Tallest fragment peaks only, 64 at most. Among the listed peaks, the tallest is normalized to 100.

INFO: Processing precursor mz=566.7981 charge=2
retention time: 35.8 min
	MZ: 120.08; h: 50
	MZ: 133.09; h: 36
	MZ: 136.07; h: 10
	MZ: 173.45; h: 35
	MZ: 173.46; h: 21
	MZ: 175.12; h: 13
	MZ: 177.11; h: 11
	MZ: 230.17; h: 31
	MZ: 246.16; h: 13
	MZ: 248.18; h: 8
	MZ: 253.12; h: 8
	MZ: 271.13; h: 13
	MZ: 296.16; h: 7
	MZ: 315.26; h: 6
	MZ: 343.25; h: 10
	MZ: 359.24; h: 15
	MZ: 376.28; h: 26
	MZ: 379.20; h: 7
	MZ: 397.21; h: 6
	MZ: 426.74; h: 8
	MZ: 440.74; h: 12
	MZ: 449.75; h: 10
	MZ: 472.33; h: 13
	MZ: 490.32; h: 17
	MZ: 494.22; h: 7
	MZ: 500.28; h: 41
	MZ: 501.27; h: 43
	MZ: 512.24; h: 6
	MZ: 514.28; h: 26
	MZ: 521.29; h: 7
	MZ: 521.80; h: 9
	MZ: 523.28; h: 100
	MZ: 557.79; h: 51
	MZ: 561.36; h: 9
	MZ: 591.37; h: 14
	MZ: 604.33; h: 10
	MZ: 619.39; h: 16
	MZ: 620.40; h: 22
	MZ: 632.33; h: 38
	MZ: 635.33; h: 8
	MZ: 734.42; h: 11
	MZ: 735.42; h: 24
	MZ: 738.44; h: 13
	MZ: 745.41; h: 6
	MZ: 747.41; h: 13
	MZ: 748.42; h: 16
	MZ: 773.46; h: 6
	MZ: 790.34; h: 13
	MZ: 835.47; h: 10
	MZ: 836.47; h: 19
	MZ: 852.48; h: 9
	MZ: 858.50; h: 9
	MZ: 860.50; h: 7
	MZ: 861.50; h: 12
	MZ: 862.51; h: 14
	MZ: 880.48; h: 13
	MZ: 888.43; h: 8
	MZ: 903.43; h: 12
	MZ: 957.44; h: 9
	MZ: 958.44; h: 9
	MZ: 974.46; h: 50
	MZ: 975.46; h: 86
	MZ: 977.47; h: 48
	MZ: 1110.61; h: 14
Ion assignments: no ion series assigned
Candidate: unassigned
Neutral mass: 1131.582 Da

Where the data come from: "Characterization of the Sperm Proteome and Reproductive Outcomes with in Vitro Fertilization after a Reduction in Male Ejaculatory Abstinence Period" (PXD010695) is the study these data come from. The origin of the sample is Homo sapiens. Sample details: material: sperm from semen; clinical group: normal. The peptides come from proteins digested with trypsin. Mass spectrometer Orbitrap Fusion, fragmentation HCD.